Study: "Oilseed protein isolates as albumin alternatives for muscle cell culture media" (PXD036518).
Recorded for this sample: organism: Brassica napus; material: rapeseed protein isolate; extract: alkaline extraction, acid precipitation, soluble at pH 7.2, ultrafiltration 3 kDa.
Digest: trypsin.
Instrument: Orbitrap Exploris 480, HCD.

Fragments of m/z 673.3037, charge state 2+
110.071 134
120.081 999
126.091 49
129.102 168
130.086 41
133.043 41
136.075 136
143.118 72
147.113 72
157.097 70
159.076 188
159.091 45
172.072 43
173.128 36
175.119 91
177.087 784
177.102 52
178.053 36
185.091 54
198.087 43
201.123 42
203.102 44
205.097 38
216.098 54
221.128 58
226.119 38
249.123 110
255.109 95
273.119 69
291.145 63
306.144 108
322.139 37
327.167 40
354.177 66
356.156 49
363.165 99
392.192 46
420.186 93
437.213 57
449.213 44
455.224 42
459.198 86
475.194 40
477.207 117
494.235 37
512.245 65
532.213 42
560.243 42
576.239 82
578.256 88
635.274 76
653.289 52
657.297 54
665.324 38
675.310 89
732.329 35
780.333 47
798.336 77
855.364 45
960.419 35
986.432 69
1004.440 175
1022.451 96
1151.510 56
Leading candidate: VGGGTTGYGTGGGFTG
How sure: 90%
Close rivals: none
Modifications: none
Share of listed intensity explained: 72%
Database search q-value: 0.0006
From protein: (rape) hypothetical protein (DARMORV10_C09P69990.1, A0A816J336)
Residues: 144-159
Fragment ions: imm F at 120.081, a2 at 129.102, imm Y at 136.075, b2 at 157.097, y2-H2O at 159.076, int GGG at 172.072, y2 at 177.087, int GF-CO at 177.102, int TT-H2O at 185.091, int GGT-H2O at 198.087, int TT at 203.102, int GF at 205.097, int GGT at 216.098, int FT-CO at 221.128, int FT at 249.123, int GGGT at 273.119, y3-H2O at 306.144, int TGY at 322.139, b5-H2O at 354.177, y4-H2O at 363.165, y5-H2O at 420.186, b6-H2O at 455.224, y6-H2O at 477.207, b7-H2O at 512.245, y7-H2O at 578.256, y8-H2O at 635.274, y8 at 653.289, b8-H2O at 675.310, b9-H2O at 732.329, y9-H2O at 798.336, y10-H2O at 855.364, b13-H2O at 1004.440, b13 at 1022.451, b14-H2O at 1151.510